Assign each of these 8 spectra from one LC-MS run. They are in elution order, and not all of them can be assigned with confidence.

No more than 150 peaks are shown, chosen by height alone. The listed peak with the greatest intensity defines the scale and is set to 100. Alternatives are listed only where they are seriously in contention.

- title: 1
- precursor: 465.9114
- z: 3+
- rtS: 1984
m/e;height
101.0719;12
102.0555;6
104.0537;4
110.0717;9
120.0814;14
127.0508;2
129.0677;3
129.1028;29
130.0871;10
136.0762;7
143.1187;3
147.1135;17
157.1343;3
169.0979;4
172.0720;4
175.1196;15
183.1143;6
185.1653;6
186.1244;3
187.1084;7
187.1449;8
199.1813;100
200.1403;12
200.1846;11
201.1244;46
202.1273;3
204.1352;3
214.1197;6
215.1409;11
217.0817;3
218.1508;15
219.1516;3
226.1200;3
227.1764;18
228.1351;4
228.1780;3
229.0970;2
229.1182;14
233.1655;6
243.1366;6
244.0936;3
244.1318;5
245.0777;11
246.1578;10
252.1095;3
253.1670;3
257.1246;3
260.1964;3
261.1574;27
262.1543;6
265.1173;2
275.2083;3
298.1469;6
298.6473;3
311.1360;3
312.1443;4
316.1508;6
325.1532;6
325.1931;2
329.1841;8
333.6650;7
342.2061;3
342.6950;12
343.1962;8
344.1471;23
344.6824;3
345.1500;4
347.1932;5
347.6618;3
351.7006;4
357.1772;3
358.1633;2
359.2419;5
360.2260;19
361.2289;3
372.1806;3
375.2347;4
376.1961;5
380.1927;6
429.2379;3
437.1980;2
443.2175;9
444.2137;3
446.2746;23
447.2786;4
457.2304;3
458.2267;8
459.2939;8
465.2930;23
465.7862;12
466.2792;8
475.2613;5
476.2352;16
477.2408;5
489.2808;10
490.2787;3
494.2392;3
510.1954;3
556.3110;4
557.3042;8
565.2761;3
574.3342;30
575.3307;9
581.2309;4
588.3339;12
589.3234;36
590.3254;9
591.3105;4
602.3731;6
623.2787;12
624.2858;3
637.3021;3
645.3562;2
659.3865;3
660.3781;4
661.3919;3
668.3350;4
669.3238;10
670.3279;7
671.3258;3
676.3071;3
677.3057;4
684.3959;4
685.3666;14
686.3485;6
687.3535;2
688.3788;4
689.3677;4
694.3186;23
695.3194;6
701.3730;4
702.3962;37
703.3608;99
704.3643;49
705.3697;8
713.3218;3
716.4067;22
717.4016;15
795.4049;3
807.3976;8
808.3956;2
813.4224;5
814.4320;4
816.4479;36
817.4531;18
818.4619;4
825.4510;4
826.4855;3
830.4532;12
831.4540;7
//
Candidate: IEHNEALLEEAK, probability 99%
Calculated monoisotopic mass: 1394.7042 Da; Explained intensity: 30%; Source protein: Receptor-interacting serine/threonine-protein kinase 1 (RIPK1, Q13546); Taxon: Homo sapiens; Peptide ends: one end was not made by the enzyme; Order not shown by the fragments: I1-E2
Peak identities:
102.0555  Imm-E
110.0717  Imm-H
129.1028  y1-H2O
130.0871  y1-NH3
147.1135  y1
200.1403  y2-H2O
201.1244  y2-NH3
202.1273  y2-NH3 isotope
215.1409  a2
218.1508  y2
219.1516  y2 isotope
243.1366  b2
312.1443  b5++
329.1841  y3-H2O
342.6950  y6-H2O++
343.1962  y6-H2O++ isotope
347.1932  y3
347.6618  b6++
351.7006  y6++
380.1927  b3
443.2175  internal-LEEA
458.2267  y4-H2O
476.2352  y4
477.2408  y4 isotope
494.2392  b4
510.1954  internal-EHNE
589.3234  y5
590.3254  y5 isotope
623.2787  b5
624.2858  b5 isotope
676.3071  b6-H2O
684.3959  y6-H2O
685.3666  y6-NH3
694.3186  b6
695.3194  b6 isotope
702.3962  y6
807.3976  b7
808.3956  b7 isotope

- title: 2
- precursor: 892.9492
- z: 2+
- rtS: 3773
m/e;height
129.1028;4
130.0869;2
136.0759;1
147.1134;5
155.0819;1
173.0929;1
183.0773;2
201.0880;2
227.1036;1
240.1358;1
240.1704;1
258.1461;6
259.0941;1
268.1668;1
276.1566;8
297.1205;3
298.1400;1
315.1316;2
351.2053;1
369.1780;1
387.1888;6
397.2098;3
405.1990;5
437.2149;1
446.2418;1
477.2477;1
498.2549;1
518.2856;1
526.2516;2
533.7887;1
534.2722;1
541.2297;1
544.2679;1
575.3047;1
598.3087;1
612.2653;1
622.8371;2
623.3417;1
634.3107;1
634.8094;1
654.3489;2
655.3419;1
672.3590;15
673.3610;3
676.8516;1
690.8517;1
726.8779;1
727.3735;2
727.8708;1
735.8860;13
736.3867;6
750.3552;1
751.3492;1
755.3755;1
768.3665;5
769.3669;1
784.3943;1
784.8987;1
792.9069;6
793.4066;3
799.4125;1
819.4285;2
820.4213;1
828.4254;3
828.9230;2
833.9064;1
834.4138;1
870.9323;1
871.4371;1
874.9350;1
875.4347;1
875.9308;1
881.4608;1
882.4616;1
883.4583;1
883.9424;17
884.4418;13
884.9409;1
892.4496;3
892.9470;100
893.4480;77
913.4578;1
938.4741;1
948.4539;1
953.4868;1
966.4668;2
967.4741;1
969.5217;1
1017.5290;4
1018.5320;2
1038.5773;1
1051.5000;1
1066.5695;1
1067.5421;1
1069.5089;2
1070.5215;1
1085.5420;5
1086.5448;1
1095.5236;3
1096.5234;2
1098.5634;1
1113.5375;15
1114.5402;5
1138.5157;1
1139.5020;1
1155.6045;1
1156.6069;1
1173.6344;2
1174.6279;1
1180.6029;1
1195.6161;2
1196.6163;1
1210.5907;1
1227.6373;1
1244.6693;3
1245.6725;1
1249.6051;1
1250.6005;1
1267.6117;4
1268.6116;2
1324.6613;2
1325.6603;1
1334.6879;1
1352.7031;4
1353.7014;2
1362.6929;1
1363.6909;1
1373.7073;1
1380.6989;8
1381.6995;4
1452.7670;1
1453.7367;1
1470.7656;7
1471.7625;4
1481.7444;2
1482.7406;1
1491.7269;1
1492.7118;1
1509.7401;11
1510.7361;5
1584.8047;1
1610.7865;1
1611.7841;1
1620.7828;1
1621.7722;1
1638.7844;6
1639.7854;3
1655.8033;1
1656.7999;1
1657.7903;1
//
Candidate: EANPEARPTFPGIEEK, probability 99%
Calculated monoisotopic mass: 1783.8741 Da; Explained intensity: 91%; Source protein: Receptor-interacting serine/threonine-protein kinase 1 (RIPK1, Q13546); Taxon: Homo sapiens; Peptide ends: one end was not made by the enzyme; Order not shown by the fragments: P8-T9
Peak identities:
129.1028  y1-H2O
130.0869  y1-NH3
147.1134  y1
155.0819  internal-PG
173.0929  a2
183.0773  b2-H2O
201.0880  b2
227.1036  internal-PE
258.1461  y2-H2O
259.0941  internal-EE
268.1668  internal-PGI
276.1566  y2
297.1205  b3-H2O
298.1400  internal-PEA
315.1316  b3
387.1888  y3-H2O
397.2098  internal-PGIE
405.1990  y3
518.2856  y4
526.2516  internal-PGIEE
541.2297  b5
575.3047  y5
612.2653  b6
622.8371  y11++
623.3417  y11++ isotope
634.3107  b12++
634.8094  b12++ isotope
654.3489  y6-H2O
672.3590  y6
673.3610  y6 isotope
690.8517  b13++
726.8779  y13-H2O++
727.3735  y13-NH3++
727.8708  y13-NH3++ isotope
735.8860  y13++
736.3867  y13++ isotope
750.3552  b7-H2O
755.3755  b14++
768.3665  b7
769.3669  b7 isotope
784.3943  y14-NH3++
784.8987  y14-NH3++ isotope
792.9069  y14++
793.4066  y14++ isotope
819.4285  y7
828.4254  y15++
828.9230  y15++ isotope
883.9424  prec-H2O++
884.4418  prec-H2O++ isotope
884.9409  prec-H2O++ 2nd isotope
892.9470  prec++
893.4480  prec++ isotope
938.4741  a9
948.4539  b9-H2O
966.4668  b9
967.4741  b9 isotope
1017.5290  y9
1018.5320  y9 isotope
1085.5420  a10
1086.5448  a10 isotope
1095.5236  b10-H2O
1096.5234  b10-H2O isotope
1113.5375  b10
1114.5402  b10 isotope
1173.6344  y10
1174.6279  y10 isotope
1210.5907  b11
1227.6373  y11-NH3
1244.6693  y11
1245.6725  y11 isotope
1249.6051  b12-H2O
1250.6005  b12-H2O isotope
1267.6117  b12
1268.6116  b12 isotope
1352.7031  a13
1353.7014  a13 isotope
1362.6929  b13-H2O
1363.6909  b13-H2O isotope
1373.7073  y12
1380.6989  b13
1381.6995  b13 isotope
1452.7670  y13-H2O
1453.7367  y13-NH3
1470.7656  y13
1471.7625  y13 isotope
1481.7444  a14
1482.7406  a14 isotope
1491.7269  b14-H2O
1492.7118  b14-NH3
1509.7401  b14
1510.7361  b14 isotope
1584.8047  y14
1610.7865  a15
1611.7841  a15 isotope
1620.7828  b15-H2O
1638.7844  b15
1639.7854  b15 isotope

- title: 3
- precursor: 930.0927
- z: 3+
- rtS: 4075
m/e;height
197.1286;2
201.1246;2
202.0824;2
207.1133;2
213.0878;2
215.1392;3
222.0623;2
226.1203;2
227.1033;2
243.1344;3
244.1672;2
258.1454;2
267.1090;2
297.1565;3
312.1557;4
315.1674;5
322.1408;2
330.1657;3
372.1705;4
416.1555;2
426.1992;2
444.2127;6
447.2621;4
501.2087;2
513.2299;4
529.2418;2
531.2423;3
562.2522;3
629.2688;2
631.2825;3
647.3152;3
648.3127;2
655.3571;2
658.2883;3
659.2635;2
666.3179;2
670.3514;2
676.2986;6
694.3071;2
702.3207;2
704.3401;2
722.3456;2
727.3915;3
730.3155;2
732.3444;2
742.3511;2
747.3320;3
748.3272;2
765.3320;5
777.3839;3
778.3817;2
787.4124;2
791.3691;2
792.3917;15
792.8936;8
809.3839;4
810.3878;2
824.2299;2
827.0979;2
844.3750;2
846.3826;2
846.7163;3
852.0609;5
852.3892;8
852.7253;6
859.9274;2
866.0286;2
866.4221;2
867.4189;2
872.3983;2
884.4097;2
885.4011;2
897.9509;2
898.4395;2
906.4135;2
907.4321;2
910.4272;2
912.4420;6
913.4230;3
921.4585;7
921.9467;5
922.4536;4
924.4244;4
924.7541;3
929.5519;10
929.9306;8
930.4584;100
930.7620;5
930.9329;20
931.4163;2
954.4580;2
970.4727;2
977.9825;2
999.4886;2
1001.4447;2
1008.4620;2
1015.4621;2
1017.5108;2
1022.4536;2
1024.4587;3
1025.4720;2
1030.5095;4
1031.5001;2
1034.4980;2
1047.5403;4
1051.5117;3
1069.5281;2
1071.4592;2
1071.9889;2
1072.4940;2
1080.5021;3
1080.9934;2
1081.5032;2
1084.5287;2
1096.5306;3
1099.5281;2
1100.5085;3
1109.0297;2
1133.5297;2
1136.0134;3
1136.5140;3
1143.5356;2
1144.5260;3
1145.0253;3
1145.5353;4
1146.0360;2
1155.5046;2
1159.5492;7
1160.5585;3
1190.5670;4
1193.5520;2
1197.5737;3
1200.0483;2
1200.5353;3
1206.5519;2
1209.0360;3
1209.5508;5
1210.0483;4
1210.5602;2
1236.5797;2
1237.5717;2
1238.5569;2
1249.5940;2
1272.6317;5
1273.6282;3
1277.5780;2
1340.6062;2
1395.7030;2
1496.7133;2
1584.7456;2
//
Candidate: unknown

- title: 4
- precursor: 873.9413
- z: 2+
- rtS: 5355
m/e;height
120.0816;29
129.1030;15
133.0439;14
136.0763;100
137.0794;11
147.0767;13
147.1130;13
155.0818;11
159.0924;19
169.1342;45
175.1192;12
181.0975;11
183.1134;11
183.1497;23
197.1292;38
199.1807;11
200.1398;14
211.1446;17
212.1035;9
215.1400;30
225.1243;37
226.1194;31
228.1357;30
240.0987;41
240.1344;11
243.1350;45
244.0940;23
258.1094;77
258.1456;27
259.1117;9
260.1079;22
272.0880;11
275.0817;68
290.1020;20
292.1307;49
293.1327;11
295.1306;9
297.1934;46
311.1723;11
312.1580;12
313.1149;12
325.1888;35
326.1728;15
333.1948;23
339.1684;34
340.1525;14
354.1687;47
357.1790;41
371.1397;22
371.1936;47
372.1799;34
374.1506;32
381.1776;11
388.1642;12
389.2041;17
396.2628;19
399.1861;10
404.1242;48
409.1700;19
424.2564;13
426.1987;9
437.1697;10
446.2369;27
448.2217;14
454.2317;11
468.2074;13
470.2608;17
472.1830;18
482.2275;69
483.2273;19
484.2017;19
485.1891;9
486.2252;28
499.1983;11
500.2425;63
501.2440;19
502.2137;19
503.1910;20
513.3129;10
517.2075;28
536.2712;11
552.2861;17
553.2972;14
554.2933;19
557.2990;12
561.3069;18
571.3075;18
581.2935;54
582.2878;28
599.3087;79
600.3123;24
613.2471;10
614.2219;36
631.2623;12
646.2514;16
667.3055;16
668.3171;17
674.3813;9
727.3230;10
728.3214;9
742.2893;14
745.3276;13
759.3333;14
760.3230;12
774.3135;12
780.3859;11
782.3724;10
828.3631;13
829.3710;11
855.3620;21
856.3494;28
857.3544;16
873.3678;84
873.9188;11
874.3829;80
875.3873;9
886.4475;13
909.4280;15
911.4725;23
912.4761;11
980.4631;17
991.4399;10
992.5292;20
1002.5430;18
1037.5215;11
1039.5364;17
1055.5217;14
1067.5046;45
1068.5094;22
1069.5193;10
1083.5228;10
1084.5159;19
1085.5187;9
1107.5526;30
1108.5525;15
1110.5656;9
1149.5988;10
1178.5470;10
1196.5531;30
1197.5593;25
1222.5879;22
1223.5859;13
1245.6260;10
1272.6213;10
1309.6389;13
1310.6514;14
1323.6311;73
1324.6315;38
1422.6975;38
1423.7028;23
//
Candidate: AGPVVTDN(+0.98)GNFILDWK, probability 90%
Calculated monoisotopic mass: 1745.8625 Da; Explained intensity: 16%; Source protein: Ribose-5-phosphate isomerase (RPIA, P49247); Taxon: Homo sapiens; Order not shown by the fragments: A1-P3, G9-I12
Peak identities:
120.0816  Imm-F
129.1030  y1-H2O
147.1130  y1
159.0924  Imm-W
226.1194  b3
297.1934  a4
325.1888  b4
333.1948  y2
396.2628  a5
424.2564  b5
448.2217  y3
561.3069  y4
992.5292  y8
1107.5526  y9
1108.5525  y9 isotope
1222.5879  y10
1223.5859  y10 isotope
1323.6311  y11
1324.6315  y11 isotope
1422.6975  y12
1423.7028  y12 isotope

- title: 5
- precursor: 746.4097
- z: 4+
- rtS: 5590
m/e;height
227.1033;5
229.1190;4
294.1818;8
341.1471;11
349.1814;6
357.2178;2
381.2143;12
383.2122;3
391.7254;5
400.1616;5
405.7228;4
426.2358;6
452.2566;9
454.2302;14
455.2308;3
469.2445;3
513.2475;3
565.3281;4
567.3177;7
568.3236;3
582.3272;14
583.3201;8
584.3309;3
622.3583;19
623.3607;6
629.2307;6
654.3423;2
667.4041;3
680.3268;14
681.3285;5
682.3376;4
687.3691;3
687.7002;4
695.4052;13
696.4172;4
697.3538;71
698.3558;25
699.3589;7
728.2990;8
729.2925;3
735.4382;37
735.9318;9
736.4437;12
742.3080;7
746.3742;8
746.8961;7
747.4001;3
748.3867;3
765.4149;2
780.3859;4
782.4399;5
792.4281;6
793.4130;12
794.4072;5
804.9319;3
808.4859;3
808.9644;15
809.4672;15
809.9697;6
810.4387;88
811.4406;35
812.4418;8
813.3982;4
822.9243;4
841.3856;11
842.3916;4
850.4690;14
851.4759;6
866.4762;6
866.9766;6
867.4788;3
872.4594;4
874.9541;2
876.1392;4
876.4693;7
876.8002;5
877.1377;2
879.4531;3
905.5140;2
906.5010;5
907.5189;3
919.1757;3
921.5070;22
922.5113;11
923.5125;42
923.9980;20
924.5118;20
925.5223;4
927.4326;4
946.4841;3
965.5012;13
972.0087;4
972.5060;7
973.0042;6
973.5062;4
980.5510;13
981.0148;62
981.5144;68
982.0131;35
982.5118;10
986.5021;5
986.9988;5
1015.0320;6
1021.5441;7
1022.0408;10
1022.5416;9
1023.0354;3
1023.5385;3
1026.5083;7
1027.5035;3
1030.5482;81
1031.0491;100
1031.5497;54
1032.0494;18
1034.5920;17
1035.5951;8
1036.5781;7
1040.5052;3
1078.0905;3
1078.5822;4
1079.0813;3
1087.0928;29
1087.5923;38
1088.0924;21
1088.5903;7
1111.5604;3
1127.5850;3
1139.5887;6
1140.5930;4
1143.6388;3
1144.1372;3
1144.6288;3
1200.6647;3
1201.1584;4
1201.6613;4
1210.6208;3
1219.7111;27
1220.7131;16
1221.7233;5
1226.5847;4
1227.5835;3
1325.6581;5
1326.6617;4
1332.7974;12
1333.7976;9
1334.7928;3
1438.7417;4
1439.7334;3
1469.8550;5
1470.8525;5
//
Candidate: DLKPENILVDNDFHIK(+57.02)IADLGLASFK, probability 75%; anything else, probability 25%
Peak identities:
227.1033  internal-PE
229.1190  b2
294.1818  y2
341.1471  internal-PEN
349.1814  b6++
357.2178  b3
381.2143  y3
400.1616  internal-DFH
405.7228  b7++
452.2566  y4
454.2302  internal-PENI
455.2308  internal-PENI isotope
469.2445  internal-KPEN
513.2475  internal-DFHI
567.3177  internal-PENIL
568.3236  internal-PENIL isotope
622.3583  y6
623.3607  y6 isotope
654.3423  y17+++
680.3268  b6-NH3
681.3285  b6-NH3 isotope
682.3376  b6-NH3 2nd isotope
687.3691  y18+++
687.7002  y18+++ isotope
697.3538  b6
698.3558  b6 isotope
699.3589  b6 2nd isotope
735.4382  y7
736.4437  y7 isotope
748.3867  b13-H2O++
782.4399  a7
792.4281  b7-H2O
793.4130  b7-NH3
808.9644  y14++
809.4672  y14++ isotope
809.9697  y14++ 2nd isotope
810.4387  b7
811.4406  b7 isotope
812.4418  b7 2nd isotope
850.4690  y8
851.4759  y8 isotope
866.4762  y15++
866.9766  y15++ isotope
867.4788  y15++ 2nd isotope
876.1392  y23+++
876.4693  y23+++ isotope
876.8002  y23+++ 2nd isotope
877.1377  y23+++ 3rd isotope
905.5140  b8-H2O
906.5010  b8-NH3
921.5070  y9
922.5113  y9 isotope
923.5125  b8
924.5118  b8 isotope
925.5223  b8 2nd isotope
972.0087  y17-H2O++
972.5060  y17-NH3++
973.0042  y17-NH3++ isotope
973.5062  y17-NH3++ 2nd isotope
981.0148  y17++
981.5144  y17++ isotope
982.0131  y17++ 2nd isotope
982.5118  y17++ 3rd isotope
1021.5441  y18-H2O++
1022.0408  y18-NH3++
1022.5416  y18-NH3++ isotope
1023.0354  y18-NH3++ 2nd isotope
1023.5385  y18-NH3++ 3rd isotope
1030.5482  y18++
1031.0491  y18++ isotope
1031.5497  y18++ 2nd isotope
1032.0494  y18++ 3rd isotope
1034.5920  y10
1035.5951  y10 isotope
1078.0905  y19-H2O++
1087.0928  y19++
1087.5923  y19++ isotope
1088.0924  y19++ 2nd isotope
1088.5903  y19++ 3rd isotope
1143.6388  y20++
1144.1372  y20++ isotope
1144.6288  y20++ 2nd isotope
1200.6647  y21++
1201.1584  y21++ isotope
1201.6613  y21++ 2nd isotope
1219.7111  y11
1220.7131  y11 isotope
1221.7233  y11 2nd isotope
1332.7974  y12
1333.7976  y12 isotope
1334.7928  y12 2nd isotope
1469.8550  y13
1470.8525  y13 isotope

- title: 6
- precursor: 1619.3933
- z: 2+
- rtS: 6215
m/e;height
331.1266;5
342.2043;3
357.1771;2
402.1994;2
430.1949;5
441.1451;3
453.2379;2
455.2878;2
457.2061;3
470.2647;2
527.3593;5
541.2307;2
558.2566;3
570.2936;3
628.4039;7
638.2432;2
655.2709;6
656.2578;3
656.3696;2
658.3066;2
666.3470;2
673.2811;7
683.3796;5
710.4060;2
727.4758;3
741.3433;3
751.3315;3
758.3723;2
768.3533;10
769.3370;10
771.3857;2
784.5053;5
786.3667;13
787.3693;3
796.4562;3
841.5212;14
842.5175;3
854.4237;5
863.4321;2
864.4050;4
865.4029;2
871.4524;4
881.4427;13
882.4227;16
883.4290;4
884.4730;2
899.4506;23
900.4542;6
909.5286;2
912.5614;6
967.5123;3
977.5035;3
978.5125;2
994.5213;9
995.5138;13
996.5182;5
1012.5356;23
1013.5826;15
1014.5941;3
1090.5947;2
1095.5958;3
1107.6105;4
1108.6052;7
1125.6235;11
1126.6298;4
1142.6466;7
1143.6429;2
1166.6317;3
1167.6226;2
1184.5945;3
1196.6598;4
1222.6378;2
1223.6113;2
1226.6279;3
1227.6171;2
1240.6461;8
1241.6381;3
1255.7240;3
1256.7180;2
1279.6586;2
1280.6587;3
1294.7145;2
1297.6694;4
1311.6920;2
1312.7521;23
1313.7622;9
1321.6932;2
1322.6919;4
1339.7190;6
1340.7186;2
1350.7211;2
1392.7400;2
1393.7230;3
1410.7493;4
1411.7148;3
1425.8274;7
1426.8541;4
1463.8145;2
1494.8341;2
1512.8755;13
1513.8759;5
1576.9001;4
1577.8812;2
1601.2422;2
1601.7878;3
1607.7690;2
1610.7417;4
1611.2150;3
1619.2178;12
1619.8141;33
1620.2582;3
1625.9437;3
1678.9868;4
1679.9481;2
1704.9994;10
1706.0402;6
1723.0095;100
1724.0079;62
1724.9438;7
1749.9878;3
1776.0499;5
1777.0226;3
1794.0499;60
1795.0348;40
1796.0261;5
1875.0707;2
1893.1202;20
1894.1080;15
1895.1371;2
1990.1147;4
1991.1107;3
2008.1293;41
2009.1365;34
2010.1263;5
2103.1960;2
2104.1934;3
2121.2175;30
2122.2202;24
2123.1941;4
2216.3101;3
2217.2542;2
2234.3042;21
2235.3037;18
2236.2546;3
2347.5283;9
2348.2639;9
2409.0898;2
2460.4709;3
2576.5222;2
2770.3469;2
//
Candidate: no reliable match

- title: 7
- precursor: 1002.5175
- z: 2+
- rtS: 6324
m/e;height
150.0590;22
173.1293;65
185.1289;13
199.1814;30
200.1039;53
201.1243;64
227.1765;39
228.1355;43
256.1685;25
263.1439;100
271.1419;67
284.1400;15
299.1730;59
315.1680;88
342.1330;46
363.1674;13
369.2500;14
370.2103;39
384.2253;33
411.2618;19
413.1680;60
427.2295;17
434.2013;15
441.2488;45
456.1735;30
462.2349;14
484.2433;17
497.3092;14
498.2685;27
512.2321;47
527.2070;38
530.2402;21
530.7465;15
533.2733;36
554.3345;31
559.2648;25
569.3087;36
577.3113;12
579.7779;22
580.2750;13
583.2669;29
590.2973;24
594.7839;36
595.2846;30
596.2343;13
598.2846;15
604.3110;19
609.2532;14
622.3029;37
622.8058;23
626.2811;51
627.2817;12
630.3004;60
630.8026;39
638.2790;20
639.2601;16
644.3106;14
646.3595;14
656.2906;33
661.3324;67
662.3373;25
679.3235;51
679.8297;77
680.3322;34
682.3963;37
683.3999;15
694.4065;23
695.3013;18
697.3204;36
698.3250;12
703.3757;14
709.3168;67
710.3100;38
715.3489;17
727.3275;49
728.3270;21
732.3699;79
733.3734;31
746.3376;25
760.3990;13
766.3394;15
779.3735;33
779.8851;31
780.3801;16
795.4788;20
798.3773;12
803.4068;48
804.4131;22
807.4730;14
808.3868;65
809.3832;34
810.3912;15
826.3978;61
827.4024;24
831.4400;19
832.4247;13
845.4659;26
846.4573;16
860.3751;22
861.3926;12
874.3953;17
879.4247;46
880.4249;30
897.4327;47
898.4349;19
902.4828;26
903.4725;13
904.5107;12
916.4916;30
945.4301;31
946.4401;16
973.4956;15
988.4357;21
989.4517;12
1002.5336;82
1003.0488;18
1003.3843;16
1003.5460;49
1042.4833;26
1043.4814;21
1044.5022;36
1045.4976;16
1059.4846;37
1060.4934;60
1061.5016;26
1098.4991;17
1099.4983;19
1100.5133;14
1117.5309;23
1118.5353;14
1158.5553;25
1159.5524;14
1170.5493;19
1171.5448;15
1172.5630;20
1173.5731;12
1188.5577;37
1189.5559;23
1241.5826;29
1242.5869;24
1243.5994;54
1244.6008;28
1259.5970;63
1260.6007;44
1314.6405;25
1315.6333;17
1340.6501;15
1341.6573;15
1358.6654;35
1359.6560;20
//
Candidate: SINPDEAVAYGAAVQAAILM, probability 99%
Calculated monoisotopic mass: 2003.0034 Da; Explained intensity: 41%; Peptide ends: one end was not made by the enzyme; Order not shown by the fragments: S1-I2, P4-E6, Q15-I18
Peak identities:
150.0590  y1
173.1293  a2
200.1039  internal-GAA
201.1243  b2
256.1685  internal-AAI
263.1439  y2
271.1419  internal-QAA
299.1730  internal-AVQ
315.1680  b3
342.1330  internal-PDE
363.1674  internal-AYGA
369.2500  internal-AAIL
370.2103  internal-AAVQ
384.2253  internal-QAAI
413.1680  internal-PDEA
456.1735  internal-NPDE
638.2790  b6-H2O
639.2601  b6-NH3
646.3595  y6
656.2906  b6
709.3168  b7-H2O
727.3275  b7
728.3270  b7 isotope
808.3868  b8-H2O
809.3832  b8-H2O isotope
810.3912  b8-H2O 2nd isotope
826.3978  b8
827.4024  b8 isotope
879.4247  b9-H2O
880.4249  b9-H2O isotope
897.4327  b9
898.4349  b9 isotope
1042.4833  b10-H2O
1043.4814  b10-H2O isotope
1060.4934  b10
1061.5016  b10 isotope
1117.5309  b11
1118.5353  b11 isotope
1170.5493  b12-H2O
1171.5448  b12-H2O isotope
1188.5577  b12
1189.5559  b12 isotope
1241.5826  b13-H2O
1242.5869  b13-H2O isotope
1259.5970  b13
1260.6007  b13 isotope
1340.6501  b14-H2O
1341.6573  b14-H2O isotope
1358.6654  b14

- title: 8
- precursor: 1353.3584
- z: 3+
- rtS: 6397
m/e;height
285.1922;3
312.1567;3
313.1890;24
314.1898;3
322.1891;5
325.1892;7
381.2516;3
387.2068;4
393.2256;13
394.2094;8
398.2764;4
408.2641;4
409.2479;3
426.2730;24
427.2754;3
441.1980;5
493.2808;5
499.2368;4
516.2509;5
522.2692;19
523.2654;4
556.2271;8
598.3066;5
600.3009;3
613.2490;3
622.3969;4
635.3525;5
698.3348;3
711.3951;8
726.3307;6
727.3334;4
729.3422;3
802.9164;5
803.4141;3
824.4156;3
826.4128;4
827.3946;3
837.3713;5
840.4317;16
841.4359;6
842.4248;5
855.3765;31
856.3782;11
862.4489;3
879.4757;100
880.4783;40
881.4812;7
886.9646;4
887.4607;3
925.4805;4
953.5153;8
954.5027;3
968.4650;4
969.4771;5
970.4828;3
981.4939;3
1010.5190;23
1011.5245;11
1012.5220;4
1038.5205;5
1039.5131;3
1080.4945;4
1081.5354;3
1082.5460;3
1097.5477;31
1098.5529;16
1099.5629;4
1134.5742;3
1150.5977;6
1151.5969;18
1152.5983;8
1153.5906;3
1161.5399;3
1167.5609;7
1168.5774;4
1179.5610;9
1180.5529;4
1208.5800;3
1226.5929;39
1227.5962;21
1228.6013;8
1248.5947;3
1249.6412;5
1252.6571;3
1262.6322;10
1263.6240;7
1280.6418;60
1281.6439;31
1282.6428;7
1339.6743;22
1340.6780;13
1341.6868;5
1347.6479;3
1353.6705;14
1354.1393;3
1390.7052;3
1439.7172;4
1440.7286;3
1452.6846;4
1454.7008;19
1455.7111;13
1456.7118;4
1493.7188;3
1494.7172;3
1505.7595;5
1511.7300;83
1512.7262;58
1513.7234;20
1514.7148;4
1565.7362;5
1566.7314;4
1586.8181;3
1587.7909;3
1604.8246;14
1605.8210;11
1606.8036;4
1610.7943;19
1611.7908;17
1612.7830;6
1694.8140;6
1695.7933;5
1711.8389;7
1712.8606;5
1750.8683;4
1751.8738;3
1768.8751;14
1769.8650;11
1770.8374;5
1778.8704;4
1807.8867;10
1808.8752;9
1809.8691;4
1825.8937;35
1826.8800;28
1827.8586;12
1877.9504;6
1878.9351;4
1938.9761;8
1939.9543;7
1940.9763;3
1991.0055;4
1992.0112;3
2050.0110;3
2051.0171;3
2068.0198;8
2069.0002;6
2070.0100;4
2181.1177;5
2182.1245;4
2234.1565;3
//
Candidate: QALIPVDEDGLEPQVC(+71.04)VIELGGTVGDIESMPFIEAFR, probability 90%
Calculated monoisotopic mass: 4057.0064 Da; Explained intensity: 75%; Source protein: CTP synthase 1 (CTPS1, P17812); Taxon: Homo sapiens; Order not shown by the fragments: Q1-L3, P5-V6, D7-D9, P13-Q14, P31-F32, F36-R37
Peak identities:
285.1922  a3
312.1567  internal-PVD
313.1890  b3
314.1898  b3 isotope
322.1891  y2
325.1892  internal-PQV
387.2068  internal-C(+71.04)VI
393.2256  y3
398.2764  a4
408.2641  b4-H2O
409.2479  b4-NH3
426.2730  b4
427.2754  b4 isotope
441.1980  internal-PVDE
499.2368  internal-PQVC(+71.04)
516.2509  internal-C(+71.04)VIE
522.2692  y4
556.2271  internal-PVDED
598.3066  internal-PQVC(+71.04)V
613.2490  internal-PVDEDG
622.3969  b6
635.3525  y5
862.4489  y7-NH3
879.4757  y7
880.4783  y7 isotope
881.4812  y7 2nd isotope
981.4939  b9
1010.5190  y8
1011.5245  y8 isotope
1012.5220  y8 2nd isotope
1038.5205  b10
1082.5460  y20-NH3++
1097.5477  y9
1098.5529  y9 isotope
1099.5629  y9 2nd isotope
1134.5742  b11-NH3
1151.5969  b11
1152.5983  b11 isotope
1208.5800  y10-H2O
1226.5929  y10
1227.5962  y10 isotope
1228.6013  y10 2nd isotope
1262.6322  b12-H2O
1280.6418  b12
1281.6439  b12 isotope
1282.6428  b12 2nd isotope
1339.6743  y11
1340.6780  y11 isotope
1341.6868  y11 2nd isotope
1454.7008  y12
1455.7111  y12 isotope
1456.7118  y12 2nd isotope
1493.7188  y13-H2O
1494.7172  y13-NH3
1505.7595  b14
1511.7300  y13
1512.7262  y13 isotope
1513.7234  y13 2nd isotope
1514.7148  y13 3rd isotope
1586.8181  b15-H2O
1587.7909  b15-NH3
1604.8246  b15
1605.8210  b15 isotope
1610.7943  y14
1611.7908  y14 isotope
1612.7830  y14 2nd isotope
1694.8140  y15-NH3
1711.8389  y15
1750.8683  y16-H2O
1751.8738  y16-H2O isotope
1768.8751  y16
1769.8650  y16 isotope
1778.8704  b16
1807.8867  y17-H2O
1808.8752  y17-H2O isotope
1809.8691  y17-H2O 2nd isotope
1825.8937  y17
1877.9504  b17
1938.9761  y18
1991.0055  b18
1992.0112  b18 isotope
2050.0110  y19-H2O
2051.0171  y19-H2O isotope
2068.0198  y19
2181.1177  y20
2182.1245  y20 isotope

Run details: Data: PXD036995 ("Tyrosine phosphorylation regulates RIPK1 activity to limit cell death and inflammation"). Sample source (organism): Homo sapiens. Cleaved with trypsin. The fragmentation method was HCD, and the measurements were made on Orbitrap Fusion.